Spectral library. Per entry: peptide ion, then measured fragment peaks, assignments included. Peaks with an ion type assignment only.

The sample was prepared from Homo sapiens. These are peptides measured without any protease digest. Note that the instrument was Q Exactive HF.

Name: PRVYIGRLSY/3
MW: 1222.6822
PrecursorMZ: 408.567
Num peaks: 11
86.097 999 Imm-L/I
136.076 728 Imm-Y
182.081 88 y1+
254.161 246 b2+
353.231 101 b3+
421.753 87 b7++
488.297 504 a4+
516.293 593 b4+
521.814 106 b9++
595.320 925 y5+
708.401 151 y6+
P(correct): 99%

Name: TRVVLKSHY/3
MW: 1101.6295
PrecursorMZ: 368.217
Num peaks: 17
84.082 732 Imm-K-NH3
86.097 999 Imm-L/I
110.072 378 Imm-H
136.076 726 Imm-Y
182.081 289 y1+
241.129 124 b2-NH3+
258.156 81 b2+
319.140 222 y2+
357.225 540 b3+
362.217 69 p-H2O+++
406.172 250 y3+
428.299 93 a4+
456.293 651 b4+
534.268 235 y4+
647.352 84 y5+
893.570 784 a8+
921.565 263 b8+
P(correct): 99%